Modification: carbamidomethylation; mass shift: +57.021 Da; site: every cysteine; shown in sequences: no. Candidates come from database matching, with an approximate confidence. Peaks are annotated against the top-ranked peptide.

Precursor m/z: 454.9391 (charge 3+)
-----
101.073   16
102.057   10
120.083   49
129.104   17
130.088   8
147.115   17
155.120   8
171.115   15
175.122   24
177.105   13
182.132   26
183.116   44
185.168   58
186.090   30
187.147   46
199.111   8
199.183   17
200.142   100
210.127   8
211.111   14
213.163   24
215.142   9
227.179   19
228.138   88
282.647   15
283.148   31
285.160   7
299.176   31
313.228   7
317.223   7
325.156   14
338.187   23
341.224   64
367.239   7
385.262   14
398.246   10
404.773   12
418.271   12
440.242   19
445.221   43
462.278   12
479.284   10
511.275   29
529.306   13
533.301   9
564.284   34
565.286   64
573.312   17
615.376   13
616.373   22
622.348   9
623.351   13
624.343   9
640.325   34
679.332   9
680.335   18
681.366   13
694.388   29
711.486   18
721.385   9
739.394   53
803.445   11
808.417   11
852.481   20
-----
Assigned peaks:
- y1+ +R, 175.122
- y4+ +GAH, 440.242
- y6+ +EA, 640.325
- y7+ +V, 739.394
- y8+ +I, 852.481
- b2+ +LV, 213.163
- b4+ +AN, 398.246
- y7-H2O+, 721.385
- a2+, 185.168
- imm(E), 102.057
Candidates, best first:
* LVANLIVEAGAHR (confidence 99%)
Elemental formula: C60H103N19O17 | Precursor error: +12.8 ppm | Bond coverage: 7 of 12 | From protein: Putative ribose-phosphate pyrophosphokinase (prs, A0A2X0S8N4) | Position in protein: 116-128

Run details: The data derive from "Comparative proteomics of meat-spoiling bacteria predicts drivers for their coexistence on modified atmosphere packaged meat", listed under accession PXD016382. Protease for the digest: trypsin. MS/MS on Q Exactive HF-X, fragmentation by HCD.